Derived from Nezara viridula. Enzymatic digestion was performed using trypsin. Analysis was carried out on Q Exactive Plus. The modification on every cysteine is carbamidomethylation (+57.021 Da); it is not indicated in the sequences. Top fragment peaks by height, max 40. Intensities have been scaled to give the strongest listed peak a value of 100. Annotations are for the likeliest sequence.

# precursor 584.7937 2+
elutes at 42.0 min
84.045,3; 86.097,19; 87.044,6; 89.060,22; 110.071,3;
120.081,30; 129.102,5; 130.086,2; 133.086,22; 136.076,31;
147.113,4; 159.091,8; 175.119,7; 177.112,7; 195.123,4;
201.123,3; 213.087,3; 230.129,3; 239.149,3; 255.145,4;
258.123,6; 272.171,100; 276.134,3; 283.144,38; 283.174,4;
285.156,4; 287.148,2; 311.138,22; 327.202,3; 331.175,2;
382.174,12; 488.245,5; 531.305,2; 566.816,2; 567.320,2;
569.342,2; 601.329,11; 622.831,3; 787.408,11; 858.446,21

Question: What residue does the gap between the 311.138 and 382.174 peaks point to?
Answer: A gap of 71.036 fits alanine (A), residue mass 71.037.

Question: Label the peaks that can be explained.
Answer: immonium L/I = 86.10, immonium F = 120.08, immonium Y = 136.08, immonium W = 159.09, y1 = 175.12, internal DP = 213.09, internal AW-CO = 230.13, y2-NH3 = 255.15, internal AW = 258.12, y2 = 272.17, a2 = 283.14, b2 = 311.14, b3 = 382.17, y4 = 488.25, y5 = 601.33, y6 = 787.41, y7 = 858.45

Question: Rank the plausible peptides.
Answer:
1) YFAWITDPR, 99%

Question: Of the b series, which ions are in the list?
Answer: b2 and b3.

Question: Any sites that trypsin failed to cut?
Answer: None were missed.

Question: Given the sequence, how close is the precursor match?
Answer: The calculated m/z comes out at 584.7929, for an error of +1.3 ppm.

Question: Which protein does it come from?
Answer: Sidoreflexin (NEZAVI_LOCUS8907, A0A9P0MQY5), residues 25 to 33.